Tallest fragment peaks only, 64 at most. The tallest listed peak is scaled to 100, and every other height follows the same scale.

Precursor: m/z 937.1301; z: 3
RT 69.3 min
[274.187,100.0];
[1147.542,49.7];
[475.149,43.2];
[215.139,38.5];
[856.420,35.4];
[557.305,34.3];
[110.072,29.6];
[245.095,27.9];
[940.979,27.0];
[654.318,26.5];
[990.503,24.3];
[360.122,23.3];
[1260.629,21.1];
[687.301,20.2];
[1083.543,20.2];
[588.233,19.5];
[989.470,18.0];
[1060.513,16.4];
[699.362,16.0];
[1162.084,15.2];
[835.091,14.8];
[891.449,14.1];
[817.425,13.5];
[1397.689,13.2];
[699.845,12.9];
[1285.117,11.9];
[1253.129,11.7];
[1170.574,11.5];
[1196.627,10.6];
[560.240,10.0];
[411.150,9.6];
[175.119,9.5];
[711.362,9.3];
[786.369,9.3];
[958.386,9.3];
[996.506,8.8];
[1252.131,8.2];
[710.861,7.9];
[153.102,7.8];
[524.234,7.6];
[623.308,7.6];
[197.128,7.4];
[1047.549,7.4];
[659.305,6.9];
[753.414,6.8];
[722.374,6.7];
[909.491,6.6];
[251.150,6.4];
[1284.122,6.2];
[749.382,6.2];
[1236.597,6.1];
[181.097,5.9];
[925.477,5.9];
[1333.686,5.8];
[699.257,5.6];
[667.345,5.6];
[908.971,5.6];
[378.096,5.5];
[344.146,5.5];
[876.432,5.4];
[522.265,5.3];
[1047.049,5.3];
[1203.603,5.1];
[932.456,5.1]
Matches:
1. ELPM(+15.99)DDLVVGDIVHLSAGDM(+15.99)IPADVR - 50%
2. EIPM(+15.99)DDLVVGDIVHLSAGDM(+15.99)IPADVR - 50%
Explained peaks for the first candidate: 274.187 [y2], 1147.542 [y11], 475.149 [int(PM(+15.99)DD)], 215.139 [a2], 856.420 [y24^3], 557.305 [y5], 110.072 [imm(H)], 245.095 [int(PM(+15.99))], 940.979 [y18^2], 990.503 [y19^2], 360.122 [int(PM(+15.99)D)], 1260.629 [y12], 687.301 [int(PM(+15.99)DDLV)], 1083.543 [y11-CH4SO], 588.233 [int(PM(+15.99)DDL)], 989.470 [y9], 1060.513 [y10], 1162.084 [y22^2], 891.449 [y17^2], 817.425 [y7], 1397.689 [y13], 1196.627 [y12-CH4SO], 175.119 [y1], 996.506 [y10-CH4SO], 1252.131 [y24-CH4SO^2], 1047.549 [y20^2 M+1], 251.150 [int(HL)], 1284.122 [y24^2], 925.477 [y9-CH4SO], 1333.686 [y13-CH4SO], 699.257 [b6-H2O], 378.096 [int(M(+15.99)DD)], 344.146 [int(DDL)], 1047.049 [y20^2], 932.456 [y8]

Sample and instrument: The sample originates from Clostridioides difficile 630. Conditions of this sample: strain: 630Δerm; genotype: wild type; material: cells; medium: brain heart infusion; treatment: none (control, before nisin); time: 0 min; extract: membrane fraction; method: Q Exactive, top10 DDA. The proteins had been digested by trypsin. Dissociation method: HCD.